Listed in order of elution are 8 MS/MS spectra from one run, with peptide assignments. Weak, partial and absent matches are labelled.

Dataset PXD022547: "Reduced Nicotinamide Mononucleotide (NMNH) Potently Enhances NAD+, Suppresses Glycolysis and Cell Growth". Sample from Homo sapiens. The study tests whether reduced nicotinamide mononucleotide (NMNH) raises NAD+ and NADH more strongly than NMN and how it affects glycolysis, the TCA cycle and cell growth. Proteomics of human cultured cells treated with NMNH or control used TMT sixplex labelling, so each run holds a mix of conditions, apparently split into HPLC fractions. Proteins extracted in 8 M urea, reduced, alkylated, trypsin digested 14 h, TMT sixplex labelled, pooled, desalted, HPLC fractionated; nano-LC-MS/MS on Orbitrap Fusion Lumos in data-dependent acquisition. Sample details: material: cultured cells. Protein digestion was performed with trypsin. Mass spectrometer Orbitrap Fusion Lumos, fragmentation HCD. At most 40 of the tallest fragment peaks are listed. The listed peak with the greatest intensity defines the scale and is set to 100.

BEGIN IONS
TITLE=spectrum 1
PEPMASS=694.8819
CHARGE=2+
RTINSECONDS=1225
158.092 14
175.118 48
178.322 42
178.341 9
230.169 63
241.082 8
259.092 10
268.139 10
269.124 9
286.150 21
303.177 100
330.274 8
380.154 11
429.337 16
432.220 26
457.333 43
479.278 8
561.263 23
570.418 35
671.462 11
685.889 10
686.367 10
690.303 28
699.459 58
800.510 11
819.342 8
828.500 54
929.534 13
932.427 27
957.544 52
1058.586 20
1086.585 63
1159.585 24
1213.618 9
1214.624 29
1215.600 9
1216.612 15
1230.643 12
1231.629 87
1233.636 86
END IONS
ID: K[TMT6plex]VLEEEEQR (0.50); or [TMT6plex]-KVLEEEEQR (0.40)
From protein: Caldesmon (CALD1, Q05682) | Taxon: Homo sapiens
Annotated peaks (top candidate): 158.092 y1-NH3, 175.118 y1, 230.169 intact tag, 241.082 int EE-H2O, 259.092 int EE, 286.150 y2-NH3, 303.177 y2, 330.274 a1, 429.337 a2, 432.220 y3, 457.333 b2, 479.278 b6^2+, 561.263 y4, 570.418 b3, 671.462 a4, 686.367 prec-NH3^2+, 690.303 y5, 699.459 b4, 800.510 a5, 819.342 y6, 828.500 b5, 932.427 y7, 957.544 b6, 1058.586 a7, 1086.585 b7

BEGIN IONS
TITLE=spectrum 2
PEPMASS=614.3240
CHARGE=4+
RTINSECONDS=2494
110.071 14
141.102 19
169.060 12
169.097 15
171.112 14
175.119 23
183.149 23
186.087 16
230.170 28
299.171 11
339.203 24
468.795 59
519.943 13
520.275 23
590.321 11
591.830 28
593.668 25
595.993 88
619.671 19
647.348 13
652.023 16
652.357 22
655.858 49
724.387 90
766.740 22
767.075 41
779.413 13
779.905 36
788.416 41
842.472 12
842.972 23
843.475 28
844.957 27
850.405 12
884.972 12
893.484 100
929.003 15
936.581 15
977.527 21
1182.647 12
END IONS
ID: LGQSDPAPLQHQMDIYQK[TMT6plex]R (0.99)
Elemental formula: C104[13C]4H173N30[15N]O32S | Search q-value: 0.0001 | From protein: Transketolase (TKT, P29401) | Taxon: Homo sapiens
Annotated peaks: 110.071 imm(H), 141.102 int PA-CO, 169.097 int PA, 171.112 b2, 175.119 y1, 186.087 int GQ, 230.170 intact tag, 299.171 b3, 339.203 int PLQ, 468.795 y5^2+, 591.830 y7^2+, 595.993 y12^3+, 619.671 y13^3+, 647.348 y8-NH3^2+, 652.023 y14^3+, 652.357 y14^3+ iso1, 655.858 y8^2+, 724.387 y9^2+, 779.413 y10-H2O^2+, 779.905 y10-NH3^2+, 788.416 y10^2+, 844.957 y11^2+, 884.972 y12-NH3^2+, 893.484 y12^2+, 929.003 y13^2+, 936.581 y5, 977.527 y14^2+, 1182.647 y7

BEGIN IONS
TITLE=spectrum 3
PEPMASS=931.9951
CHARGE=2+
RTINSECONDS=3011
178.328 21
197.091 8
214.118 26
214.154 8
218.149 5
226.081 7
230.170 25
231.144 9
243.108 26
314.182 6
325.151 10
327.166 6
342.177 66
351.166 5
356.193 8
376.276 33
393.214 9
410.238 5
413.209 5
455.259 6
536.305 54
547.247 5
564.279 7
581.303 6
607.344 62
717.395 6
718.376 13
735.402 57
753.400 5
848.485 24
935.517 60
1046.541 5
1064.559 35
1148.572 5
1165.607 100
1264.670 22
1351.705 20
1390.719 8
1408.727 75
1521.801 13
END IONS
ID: VNQIGSVTESIQAC[Carbamidomethyl]K[TMT6plex] (0.50); or VNQIGSVTESLQAC[Carbamidomethyl]K[TMT6plex] (0.50)
Annotated peaks (top candidate): 197.091 b2-NH3, 214.118 b2, 230.170 intact tag, 243.108 int NQ, 314.182 a3, 325.151 b3-NH3, 342.177 b3, 356.193 int NQI, 376.276 y1, 455.259 b4, 536.305 y2, 581.303 b6-H2O, 607.344 y3, 717.395 y4-H2O, 718.376 y4-NH3, 735.402 y4, 848.485 y5, 935.517 y6, 1046.541 y7-H2O, 1064.559 y7, 1148.572 y8-NH3, 1165.607 y8, 1264.670 y9, 1351.705 y10, 1390.719 y11-H2O, 1408.727 y11, 1521.801 y12

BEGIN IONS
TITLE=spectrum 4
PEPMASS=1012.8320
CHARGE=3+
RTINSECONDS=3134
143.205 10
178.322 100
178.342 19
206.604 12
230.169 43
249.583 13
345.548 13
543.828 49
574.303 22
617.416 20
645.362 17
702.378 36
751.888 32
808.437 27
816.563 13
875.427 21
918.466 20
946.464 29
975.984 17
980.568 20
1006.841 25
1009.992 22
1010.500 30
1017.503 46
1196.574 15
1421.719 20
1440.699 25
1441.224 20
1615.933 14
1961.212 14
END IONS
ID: [TMT6plex]-SQEATEAAPSC[Carbamidomethyl]VGDMADTPRDAGLK[TMT6plex] picked at isotope +1 (0.90)
Elemental formula: C119[13C]8H209N33[15N]2O46S2 | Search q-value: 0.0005 | From protein: Septin-9 (SEPTIN9, Q9UHD8) | Taxon: Homo sapiens
Annotated peaks: 230.169 intact tag, 543.828 y8^2+, 574.303 b3, 617.416 y4, 702.378 y11^2+, 875.427 b6, 918.466 a7, 946.464 b7, 1009.992 y17^2+, 1010.500 y17^2+ iso1, 1017.503 b8

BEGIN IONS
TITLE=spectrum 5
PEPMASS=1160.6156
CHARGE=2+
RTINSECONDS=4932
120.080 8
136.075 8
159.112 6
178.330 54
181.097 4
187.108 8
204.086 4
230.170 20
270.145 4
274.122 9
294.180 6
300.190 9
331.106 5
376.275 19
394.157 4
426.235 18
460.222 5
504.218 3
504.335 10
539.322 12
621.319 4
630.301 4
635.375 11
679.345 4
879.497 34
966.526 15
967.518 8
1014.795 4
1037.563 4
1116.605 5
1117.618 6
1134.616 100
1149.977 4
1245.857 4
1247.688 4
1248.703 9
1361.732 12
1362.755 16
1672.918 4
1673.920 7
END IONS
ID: SVLC[Carbamidomethyl]STPTINIPASPFMQK[TMT6plex] (0.99)
Elemental formula: C100[13C]4H171N24[15N]O30S2 | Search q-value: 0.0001 | From protein: Lymphokine-activated killer T-cell-originated protein kinase (PBK, Q96KB5) | Taxon: Homo sapiens
Annotated peaks: 120.080 imm(F), 159.112 a2, 187.108 b2, 230.170 intact tag, 274.122 int LC[Carbamidomethyl], 300.190 b3, 376.275 y1, 426.235 int PTIN, 460.222 b4, 504.335 y2, 539.322 int PTINI, 635.375 y3, 879.497 y5, 966.526 y6, 1037.563 y7, 1116.605 y8-H2O, 1117.618 y8-H2O iso1, 1134.616 y8, 1361.732 y10, 1672.918 y13, 1673.920 y13 iso1

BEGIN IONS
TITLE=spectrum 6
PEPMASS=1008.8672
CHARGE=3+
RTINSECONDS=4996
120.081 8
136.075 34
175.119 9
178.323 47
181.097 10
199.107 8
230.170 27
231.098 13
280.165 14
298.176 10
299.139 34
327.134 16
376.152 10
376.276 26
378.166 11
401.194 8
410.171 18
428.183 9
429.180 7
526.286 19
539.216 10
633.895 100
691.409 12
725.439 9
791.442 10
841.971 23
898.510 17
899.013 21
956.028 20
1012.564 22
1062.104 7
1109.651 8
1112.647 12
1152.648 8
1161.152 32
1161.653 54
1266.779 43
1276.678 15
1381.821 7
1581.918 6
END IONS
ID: YYTEFPTVLDITAEDPSK[TMT6plex]SYVK[TMT6plex] (0.99)
Elemental formula: C135[13C]8H216N26[15N]2O43 | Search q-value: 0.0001 | From protein: Histone acetyltransferase type B catalytic subunit (HAT1, O14929) | Taxon: Homo sapiens
Annotated peaks: 120.081 imm(F), 136.075 imm(Y), 181.097 int PT-H2O, 199.107 int PT, 230.170 intact tag, 231.098 int TE, 280.165 int PTV-H2O, 298.176 int PTV, 299.139 a2, 327.134 b2, 376.276 y1, 378.166 int TEF, 410.171 b3-H2O, 428.183 b3, 526.286 int PTVLD, 539.216 b4-H2O, 633.895 y7^2+, 691.409 y8^2+, 725.439 y4, 791.442 y10^2+, 841.971 y11^2+, 898.510 y12^2+, 899.013 y12^2+ iso1, 956.028 y13^2+, 1012.564 y14^2+, 1062.104 y15^2+, 1152.648 y17-NH3^2+, 1161.152 y17^2+, 1161.653 y17^2+ iso1, 1266.779 y7, 1381.821 y8

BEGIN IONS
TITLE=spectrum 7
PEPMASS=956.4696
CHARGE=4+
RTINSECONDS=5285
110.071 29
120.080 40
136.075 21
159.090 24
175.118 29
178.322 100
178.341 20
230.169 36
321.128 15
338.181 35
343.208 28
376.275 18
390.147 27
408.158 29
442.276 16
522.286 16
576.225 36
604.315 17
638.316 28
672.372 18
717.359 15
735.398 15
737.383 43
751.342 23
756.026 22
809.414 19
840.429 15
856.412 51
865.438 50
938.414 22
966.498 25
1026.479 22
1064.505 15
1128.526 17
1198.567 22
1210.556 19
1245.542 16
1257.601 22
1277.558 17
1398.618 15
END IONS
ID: [TMT6plex]-NYMVQTEDQYVFIHEALLEAATC[Carbamidomethyl]GHTEVPAR picked at isotope +1 (0.90)
Elemental formula: C165[13C]4H258N43[15N]O53S2 | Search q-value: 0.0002 | From protein: Receptor-type tyrosine-protein phosphatase F (PTPRF, P10586) | Taxon: Homo sapiens
Annotated peaks: 110.071 imm(H), 120.080 imm(F), 136.075 imm(Y), 175.118 y1, 230.169 intact tag, 343.208 y3, 442.276 y4, 638.316 b3, 672.372 y6, 737.383 b4, 809.414 y7, 865.438 b5, 966.498 b6, 1026.479 y9, 1198.567 y11, 1210.556 b8, 1398.618 y13

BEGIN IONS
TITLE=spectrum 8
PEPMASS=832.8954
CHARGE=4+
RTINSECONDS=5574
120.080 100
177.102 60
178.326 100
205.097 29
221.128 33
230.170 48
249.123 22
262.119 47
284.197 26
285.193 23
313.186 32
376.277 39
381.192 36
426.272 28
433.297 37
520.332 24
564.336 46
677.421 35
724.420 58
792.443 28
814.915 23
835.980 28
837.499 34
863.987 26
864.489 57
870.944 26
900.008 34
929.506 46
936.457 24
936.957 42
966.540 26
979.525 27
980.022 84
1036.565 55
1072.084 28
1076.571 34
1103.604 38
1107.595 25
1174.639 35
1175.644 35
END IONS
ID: GFGFITFEDEQSVDQAVNMHFHDIMGK[TMT6plex] (0.90)
Elemental formula: C146[13C]4H219N36[15N]O45S2 | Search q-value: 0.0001 | From protein: DAZ-associated protein 1 (DAZAP1, Q96EP5) | Taxon: Homo sapiens
Annotated peaks: 120.080 imm(F), 177.102 a2, 205.097 b2, 230.170 intact tag, 262.119 b3, 376.277 y1, 433.297 y2, 564.336 y3, 677.421 y4, 792.443 y5, 814.915 y12^2+, 929.506 y6, 936.457 y14^2+, 936.957 y14^2+ iso1, 1076.571 y7